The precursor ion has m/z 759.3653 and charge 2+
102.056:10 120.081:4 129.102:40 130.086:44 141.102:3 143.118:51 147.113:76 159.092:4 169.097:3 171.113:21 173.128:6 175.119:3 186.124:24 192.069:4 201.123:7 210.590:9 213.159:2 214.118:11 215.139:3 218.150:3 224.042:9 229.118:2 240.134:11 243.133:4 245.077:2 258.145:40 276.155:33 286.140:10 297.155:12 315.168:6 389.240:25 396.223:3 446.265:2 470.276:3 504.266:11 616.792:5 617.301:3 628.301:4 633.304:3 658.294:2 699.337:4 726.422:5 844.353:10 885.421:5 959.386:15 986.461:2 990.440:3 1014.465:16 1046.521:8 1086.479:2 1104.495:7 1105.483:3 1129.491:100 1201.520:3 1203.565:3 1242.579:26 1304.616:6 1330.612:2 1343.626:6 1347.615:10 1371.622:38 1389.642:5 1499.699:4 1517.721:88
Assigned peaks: E immonium = 102.056, y1-H2O = 129.102, y1-NH3 = 130.086, a2 = 143.118, y1 = 147.113, W immonium = 159.092, b2 = 171.113, int. DL-CO = 201.123, int. LE-CO = 215.139, int. DL = 229.118, int. LE = 243.133, int. ED = 245.077, a3 = 258.145, y2 = 276.155, b3 = 286.140, y3 = 389.240, y4 = 504.266, y10++ = 616.792, b6 = 628.301, y5 = 633.304, b7 = 699.337, b8 = 885.421, b9 = 1014.465, y8 = 1046.521, b10 = 1129.491, b11 = 1242.579, a12 = 1343.626, y11 = 1347.615, b12 = 1371.622, precursor = 1517.721
Candidate: AVDADRAWEDLEK
Estimated confidence: almost certain
Lower-ranked matches: none close
Theoretical neutral mass: 1516.7158 Da; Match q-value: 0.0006; From protein: Small ribosomal subunit protein bS1 homolog (ypfD, P38494); Protein positions: 85-97; Taxon: Bacillus subtilis; Observed mass: 1516.716 Da; Order taken from the database: A1-V2, A4-D5

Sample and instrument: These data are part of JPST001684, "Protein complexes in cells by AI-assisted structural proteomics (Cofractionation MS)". organism=Bacillus subtilis subsp. subtilis str. 168. Experimental condition: strain: 168. The proteins had been digested by trypsin. MS instrument: Q Exactive.